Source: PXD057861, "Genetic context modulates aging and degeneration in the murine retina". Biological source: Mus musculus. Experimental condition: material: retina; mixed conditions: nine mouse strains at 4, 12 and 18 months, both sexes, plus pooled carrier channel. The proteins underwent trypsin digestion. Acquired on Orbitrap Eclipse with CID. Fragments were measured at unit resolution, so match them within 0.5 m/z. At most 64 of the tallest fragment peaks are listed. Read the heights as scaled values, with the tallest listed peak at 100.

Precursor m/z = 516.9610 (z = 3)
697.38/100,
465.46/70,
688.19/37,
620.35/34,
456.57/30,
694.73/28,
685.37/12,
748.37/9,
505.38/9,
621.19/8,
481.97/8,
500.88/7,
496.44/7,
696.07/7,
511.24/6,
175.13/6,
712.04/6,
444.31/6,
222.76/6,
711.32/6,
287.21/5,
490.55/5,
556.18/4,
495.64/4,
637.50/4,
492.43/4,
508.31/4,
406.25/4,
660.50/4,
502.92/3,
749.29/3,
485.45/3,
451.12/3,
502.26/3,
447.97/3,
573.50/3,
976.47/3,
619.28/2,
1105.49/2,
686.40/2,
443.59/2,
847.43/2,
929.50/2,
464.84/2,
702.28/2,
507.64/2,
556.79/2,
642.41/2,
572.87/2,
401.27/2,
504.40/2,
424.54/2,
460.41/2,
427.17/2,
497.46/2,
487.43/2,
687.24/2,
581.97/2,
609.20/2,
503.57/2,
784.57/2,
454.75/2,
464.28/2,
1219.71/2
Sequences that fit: {"(+304.21)-TVDQVEELRR": 0.99}
Modifications: a TMTpro tag on the N-terminus
Molecular formula: C59[13C]7H114N18[15N]2O22
Calculated monoisotopic mass: 1547.8592 Da
Precursor mass error: +1.3 ppm
Intensity explained: 50%
Bond coverage: 8 of 9
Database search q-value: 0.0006
Protein match: Cytoplasmic dynein 1 heavy chain 1 (Dync1h1, Q9JHU4)
Position in protein: 3209-3218
Precursor neutral mass: 1547.861 Da
Termini: one end was not made by the enzyme
Peak labels: y1 175.13 | y3^2 222.76 | y4^2 287.21 | y6^2 401.27 | b1 406.25 | y3 444.31 | y7-H2O^2 or y7-NH3^2 456.57 | y7^2 465.46 | b2 505.38 | b3 620.35 | b3 isotope 621.19 | y5-NH3 685.37 | y5-NH3 isotope 686.40 | b9^2 688.19 | y5 702.28 | b4 748.37 | b4 isotope 749.29 | b5 847.43 | y7 929.50 | b6 976.47 | b7 1105.49